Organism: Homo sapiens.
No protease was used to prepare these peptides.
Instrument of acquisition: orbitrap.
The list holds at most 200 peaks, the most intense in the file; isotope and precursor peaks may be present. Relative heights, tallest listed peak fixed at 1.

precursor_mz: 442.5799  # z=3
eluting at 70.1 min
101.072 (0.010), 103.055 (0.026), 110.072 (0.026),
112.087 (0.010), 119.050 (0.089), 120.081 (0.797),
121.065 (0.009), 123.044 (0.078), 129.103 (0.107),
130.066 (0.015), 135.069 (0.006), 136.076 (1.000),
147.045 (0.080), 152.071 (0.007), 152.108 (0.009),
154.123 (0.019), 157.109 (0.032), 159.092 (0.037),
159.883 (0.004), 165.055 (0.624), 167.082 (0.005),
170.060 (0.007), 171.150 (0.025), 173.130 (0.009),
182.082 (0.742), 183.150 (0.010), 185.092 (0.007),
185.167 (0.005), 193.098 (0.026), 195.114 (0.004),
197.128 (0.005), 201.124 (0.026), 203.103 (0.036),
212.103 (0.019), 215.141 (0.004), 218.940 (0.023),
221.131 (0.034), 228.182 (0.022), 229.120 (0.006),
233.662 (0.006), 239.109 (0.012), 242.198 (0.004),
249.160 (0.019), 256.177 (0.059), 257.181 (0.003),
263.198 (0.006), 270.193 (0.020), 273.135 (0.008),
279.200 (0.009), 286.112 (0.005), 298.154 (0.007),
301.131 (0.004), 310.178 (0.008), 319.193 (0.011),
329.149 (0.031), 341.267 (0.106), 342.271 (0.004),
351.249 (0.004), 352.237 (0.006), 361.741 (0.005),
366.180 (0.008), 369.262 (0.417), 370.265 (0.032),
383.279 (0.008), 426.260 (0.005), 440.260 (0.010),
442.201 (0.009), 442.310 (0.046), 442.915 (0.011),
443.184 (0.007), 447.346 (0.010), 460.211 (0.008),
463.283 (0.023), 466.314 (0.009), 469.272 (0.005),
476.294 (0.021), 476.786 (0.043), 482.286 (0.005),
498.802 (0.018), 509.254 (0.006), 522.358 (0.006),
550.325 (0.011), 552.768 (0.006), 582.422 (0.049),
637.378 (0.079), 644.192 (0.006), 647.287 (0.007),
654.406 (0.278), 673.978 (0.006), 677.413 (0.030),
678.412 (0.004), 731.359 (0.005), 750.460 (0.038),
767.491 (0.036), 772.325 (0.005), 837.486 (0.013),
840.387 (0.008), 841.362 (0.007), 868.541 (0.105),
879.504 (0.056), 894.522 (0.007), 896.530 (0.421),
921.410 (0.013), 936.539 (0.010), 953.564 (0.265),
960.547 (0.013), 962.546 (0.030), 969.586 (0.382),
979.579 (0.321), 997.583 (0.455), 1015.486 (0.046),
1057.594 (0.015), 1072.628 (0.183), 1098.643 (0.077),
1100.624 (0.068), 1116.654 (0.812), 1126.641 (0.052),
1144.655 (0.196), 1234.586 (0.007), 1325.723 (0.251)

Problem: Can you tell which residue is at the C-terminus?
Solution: Y (tyrosine).

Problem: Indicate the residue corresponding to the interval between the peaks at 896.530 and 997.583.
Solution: Difference 101.053, in line with threonine (T) (residue mass 101.048).

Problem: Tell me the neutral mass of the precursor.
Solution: Mass (neutral) 1324.718 Da, computed as (m/z − 1.00728) × 3.

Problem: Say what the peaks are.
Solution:
182.08 → y(1)+
329.15 → y(2)+
270.19 → b(2)+
383.28 → b(3)+
654.41 → b(5)+
767.49 → b(6)+
896.53 → b(7)+
997.58 → b(8)+
1144.66 → b(9)+
522.36 → b(4)-NH3+
637.38 → b(5)-NH3+
319.19 → b(5)-NH3++
750.46 → b(6)-NH3+
879.50 → b(7)-NH3+
440.26 → b(7)-NH3++
979.58 → b(8)-H2O+
1126.64 → b(9)-H2O+
242.20 → a(2)+
868.54 → a(7)+
969.59 → a(8)+
1116.65 → a(9)+
1325.72 → precursor+
201.12 → internal-DI-CO
229.12 → internal-DI
112.09 → immonium R-NH3
120.08 → immonium F
136.08 → immonium Y

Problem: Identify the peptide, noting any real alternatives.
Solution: RILRDIETFY
Conf.: almost certain